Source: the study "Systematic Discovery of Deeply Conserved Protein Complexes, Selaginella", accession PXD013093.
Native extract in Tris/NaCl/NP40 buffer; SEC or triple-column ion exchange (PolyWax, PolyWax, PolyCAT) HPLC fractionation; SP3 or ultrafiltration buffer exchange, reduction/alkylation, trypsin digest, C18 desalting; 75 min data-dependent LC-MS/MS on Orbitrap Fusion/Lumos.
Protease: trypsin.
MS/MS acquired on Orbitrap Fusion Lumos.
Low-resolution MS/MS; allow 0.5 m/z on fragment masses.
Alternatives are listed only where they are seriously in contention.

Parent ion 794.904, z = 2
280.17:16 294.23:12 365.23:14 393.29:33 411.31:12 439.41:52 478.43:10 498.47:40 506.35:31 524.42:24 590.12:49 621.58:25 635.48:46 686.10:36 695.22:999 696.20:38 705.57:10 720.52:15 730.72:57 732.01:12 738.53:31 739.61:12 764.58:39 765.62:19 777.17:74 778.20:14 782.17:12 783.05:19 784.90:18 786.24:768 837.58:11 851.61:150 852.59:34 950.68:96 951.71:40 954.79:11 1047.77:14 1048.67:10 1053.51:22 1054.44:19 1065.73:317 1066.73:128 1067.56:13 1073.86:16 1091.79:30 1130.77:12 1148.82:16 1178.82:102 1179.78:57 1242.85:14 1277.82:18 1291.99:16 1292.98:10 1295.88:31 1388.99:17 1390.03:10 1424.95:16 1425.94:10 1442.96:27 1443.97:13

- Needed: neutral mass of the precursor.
  Computed: 1587.793 Da. Method: (m/z − 1.00728) × 2.

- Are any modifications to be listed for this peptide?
  Negative.

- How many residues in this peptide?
  14 amino acid residues.

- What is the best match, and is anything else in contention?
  {"EAPLIDVSEHGFFK": "high"}

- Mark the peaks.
  b4-H2O+: 393.29
y4+: 498.47
b5-H2O+: 506.35
y10++: 590.12
b6-H2O+: 621.58
y5+: 635.48
y12-H2O++: 686.10
y12++: 695.22
y13++: 730.72
b7+: 738.53
b7+ isotope: 739.61
y6+: 764.58
y6+ isotope: 765.62
parent-H2O++: 786.24
y7+: 851.61
y7+ isotope: 852.59
y8+: 950.68
y8+ isotope: 951.71
y9+: 1065.73
y9+ isotope: 1066.73
b10+: 1091.79
y10+: 1178.82
y10+ isotope: 1179.78
b12+: 1295.88

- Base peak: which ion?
  Ion y12++ is the peak at m/z 695.22: the last 12 residues (PLIDVSEHGFFK), charge 2+.

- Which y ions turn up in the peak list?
  y4, y5, y6, y7, y8, y9, y10, y12 and y13.